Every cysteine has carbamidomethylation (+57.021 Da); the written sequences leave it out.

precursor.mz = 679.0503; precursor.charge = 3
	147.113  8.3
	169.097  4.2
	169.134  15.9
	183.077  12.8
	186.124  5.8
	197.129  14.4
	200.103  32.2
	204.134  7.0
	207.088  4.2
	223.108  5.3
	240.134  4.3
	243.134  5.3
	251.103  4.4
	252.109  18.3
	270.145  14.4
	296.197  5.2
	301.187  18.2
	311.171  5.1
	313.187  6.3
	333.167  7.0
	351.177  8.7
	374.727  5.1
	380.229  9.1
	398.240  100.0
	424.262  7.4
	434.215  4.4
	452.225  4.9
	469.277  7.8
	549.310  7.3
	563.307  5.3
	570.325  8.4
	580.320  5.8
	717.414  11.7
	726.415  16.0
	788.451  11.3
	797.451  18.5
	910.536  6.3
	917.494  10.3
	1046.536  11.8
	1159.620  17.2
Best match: HNVTKPVVSYIAGVTAPPGK
Certainty: near certain
Next best: nothing close
Modified residues: none | Calculated mass: 2034.1262 Da | Matched intensity: 68% | Backbone bonds with an ion: 13 of 19 | Protein match: Succinate--CoA ligase [ADP-forming] subunit alpha (sucD, B6EHV7) | Position in protein: 224-243 | Protein's organism: Aliivibrio salmonicida | Neutral mass: 2034.129 Da | Order not fixed by the main ion series: H1-N2, P6-Y10, G13-V14
Fragment annotation: {"y_1": 147.113, "y_2": 204.134, "y_3": 301.187, "y_4": 398.240, "y_5": 469.277, "y_6": 570.325, "y_8": 726.415, "y_9": 797.451, "y_10": 910.536, "b_2": 252.109, "b_3": 351.177, "b_4": 452.225, "b_5": 580.320, "b_10²⁺": 563.307, "y_2-H2O": 186.124, "y_4-H2O": 380.229, "b_3-H2O": 333.167, "b_4-H2O": 434.215, "int. AP": 169.097, "int. PV-CO": 169.134, "int. PV": 197.129, "int. SY-CO": 223.108, "int. SY": 251.103, "int. TAP": 270.145, "int. PVV": 296.197}
Probably mixed in: AQLEEAGATVEIK, charge 2, m/z 679.86; its peaks: b_2 200.103, b_3 313.187, y_7 717.414, y_8 788.451, y_9 917.494, y_10 1046.536, y_11 1159.620

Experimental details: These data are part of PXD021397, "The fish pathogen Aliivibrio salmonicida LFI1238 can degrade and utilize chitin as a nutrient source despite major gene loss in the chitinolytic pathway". Sampled organism(s): Aliivibrio salmonicida LFI1238. Recorded for this sample: strain: LFI1238; medium: minimal medium with 1% beta-chitin as sole carbon source; time: mid-exponential phase. Peptides were generated by digestion with trypsin. Precursors were fragmented using HCD; instrument: Q Exactive.